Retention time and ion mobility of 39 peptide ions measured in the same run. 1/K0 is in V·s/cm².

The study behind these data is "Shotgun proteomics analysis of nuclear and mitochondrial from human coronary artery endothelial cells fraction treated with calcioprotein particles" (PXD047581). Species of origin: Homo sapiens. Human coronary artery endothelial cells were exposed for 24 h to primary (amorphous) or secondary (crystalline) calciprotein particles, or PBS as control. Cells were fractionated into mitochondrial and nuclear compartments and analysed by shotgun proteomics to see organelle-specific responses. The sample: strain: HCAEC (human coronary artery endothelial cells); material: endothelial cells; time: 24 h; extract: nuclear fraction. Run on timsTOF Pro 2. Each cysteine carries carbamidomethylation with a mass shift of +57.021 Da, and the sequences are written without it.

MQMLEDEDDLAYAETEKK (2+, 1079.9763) RT 28.2 min; 1/K0 = 1.206
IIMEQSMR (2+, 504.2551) RT 15.1 min; 1/K0 = 0.827
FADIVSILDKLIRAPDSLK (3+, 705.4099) RT 52.6 min; 1/K0 = 0.953
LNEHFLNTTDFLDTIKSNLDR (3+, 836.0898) RT 46.2 min; 1/K0 = 1.029
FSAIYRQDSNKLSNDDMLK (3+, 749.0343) RT 22.8 min; 1/K0 = 0.985
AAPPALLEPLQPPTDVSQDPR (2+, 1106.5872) RT 41.5 min; 1/K0 = 1.214
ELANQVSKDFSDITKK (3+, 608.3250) RT 24.2 min; 1/K0 = 0.852
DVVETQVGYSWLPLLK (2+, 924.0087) RT 51.3 min; 1/K0 = 1.129
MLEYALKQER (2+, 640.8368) RT 16.0 min; 1/K0 = 0.980
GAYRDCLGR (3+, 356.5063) RT 8.2 min; 1/K0 = 0.676
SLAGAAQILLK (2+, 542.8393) RT 34.9 min; 1/K0 = 0.868
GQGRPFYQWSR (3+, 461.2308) RT 17.2 min; 1/K0 = 0.753
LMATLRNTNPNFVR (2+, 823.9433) RT 22.4 min; 1/K0 = 1.098
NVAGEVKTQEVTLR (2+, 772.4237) RT 16.1 min; 1/K0 = 1.063
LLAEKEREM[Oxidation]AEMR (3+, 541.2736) RT 9.9 min; 1/K0 = 0.818
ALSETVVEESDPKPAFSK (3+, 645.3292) RT 23.1 min; 1/K0 = 0.855
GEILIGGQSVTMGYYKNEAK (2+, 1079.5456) RT 29.7 min; 1/K0 = 1.295
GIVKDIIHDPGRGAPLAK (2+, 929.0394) RT 20.4 min; 1/K0 = 1.161
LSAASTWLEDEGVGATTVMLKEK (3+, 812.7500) RT 42.5 min; 1/K0 = 1.047
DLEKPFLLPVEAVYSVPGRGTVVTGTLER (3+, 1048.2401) RT 48.2 min; 1/K0 = 1.107
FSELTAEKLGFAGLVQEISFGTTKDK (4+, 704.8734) RT 48.1 min; 1/K0 = 0.969
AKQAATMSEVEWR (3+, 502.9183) RT 15.9 min; 1/K0 = 0.815
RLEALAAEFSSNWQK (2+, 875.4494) RT 33.2 min; 1/K0 = 1.087
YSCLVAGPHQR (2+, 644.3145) RT 10.4 min; 1/K0 = 0.969
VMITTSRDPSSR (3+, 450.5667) RT 9.8 min; 1/K0 = 0.722
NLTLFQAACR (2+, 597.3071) RT 28.6 min; 1/K0 = 0.892
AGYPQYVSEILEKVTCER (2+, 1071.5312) RT 46.6 min; 1/K0 = 1.287
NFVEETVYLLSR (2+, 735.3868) RT 48.4 min; 1/K0 = 0.986
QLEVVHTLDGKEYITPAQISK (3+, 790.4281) RT 30.4 min; 1/K0 = 0.986
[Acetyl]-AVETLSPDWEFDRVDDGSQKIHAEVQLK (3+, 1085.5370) RT 41.7 min; 1/K0 = 1.173
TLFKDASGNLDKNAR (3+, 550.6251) RT 13.2 min; 1/K0 = 0.860
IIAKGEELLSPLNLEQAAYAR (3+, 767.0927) RT 41.9 min; 1/K0 = 1.018
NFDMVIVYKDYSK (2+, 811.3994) RT 32.6 min; 1/K0 = 1.120
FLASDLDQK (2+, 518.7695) RT 18.7 min; 1/K0 = 0.851
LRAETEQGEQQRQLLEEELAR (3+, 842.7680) RT 23.3 min; 1/K0 = 0.973
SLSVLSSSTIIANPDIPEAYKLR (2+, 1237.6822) RT 43.9 min; 1/K0 = 1.381
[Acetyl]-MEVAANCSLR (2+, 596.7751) RT 28.1 min; 1/K0 = 0.930
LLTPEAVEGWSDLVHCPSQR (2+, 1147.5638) RT 42.2 min; 1/K0 = 1.320
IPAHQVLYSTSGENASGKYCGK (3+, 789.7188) RT 13.6 min; 1/K0 = 1.006